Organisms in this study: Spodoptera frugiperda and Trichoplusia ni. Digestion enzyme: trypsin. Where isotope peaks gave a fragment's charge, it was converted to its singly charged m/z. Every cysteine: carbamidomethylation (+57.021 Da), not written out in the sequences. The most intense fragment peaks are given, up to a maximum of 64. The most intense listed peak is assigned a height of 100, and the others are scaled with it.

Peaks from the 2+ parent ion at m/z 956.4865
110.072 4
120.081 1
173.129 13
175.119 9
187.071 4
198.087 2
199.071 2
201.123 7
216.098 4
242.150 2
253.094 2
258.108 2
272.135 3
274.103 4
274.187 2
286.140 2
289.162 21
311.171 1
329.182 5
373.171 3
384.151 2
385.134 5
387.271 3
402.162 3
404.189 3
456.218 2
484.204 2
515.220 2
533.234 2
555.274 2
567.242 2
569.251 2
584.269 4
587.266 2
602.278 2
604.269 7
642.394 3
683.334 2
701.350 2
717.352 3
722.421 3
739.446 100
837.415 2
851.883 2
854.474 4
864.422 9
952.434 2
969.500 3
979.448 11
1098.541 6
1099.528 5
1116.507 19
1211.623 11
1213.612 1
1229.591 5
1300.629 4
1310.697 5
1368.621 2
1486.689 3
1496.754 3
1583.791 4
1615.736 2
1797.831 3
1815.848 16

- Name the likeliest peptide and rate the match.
    SIQSGEVLEDDPPSALVR, almost certain

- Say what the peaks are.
  a2	173.129
y1	175.119
GE internal	187.071
QS-H2O internal	198.087
b2	201.123
QS internal	216.098
IQ internal	242.150
SGE internal	274.103
y2	274.187
GEV internal	286.140
b3-H2O	311.171
b3	329.182
SGEV internal	373.171
y3	387.271
QSGE internal	402.162
b6-H2O	584.269
b6	602.278
y6	642.394
b7-H2O	683.334
b7	701.350
y7-NH3	722.421
y7	739.446
y8	854.474
y9	969.500
y10	1098.541
y11	1211.623
y12	1310.697
y14	1496.754
y15	1583.791

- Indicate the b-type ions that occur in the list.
  b2, b3, b6 and b7.

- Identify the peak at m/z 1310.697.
  m/z 1310.697 is assigned as y12, that is, the last 12 residues (VLEDDPPSALVR), charge 1+.

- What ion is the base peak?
  The signal at m/z 739.446 corresponds to y7, namely the last 7 residues (PPSALVR), charge 1+.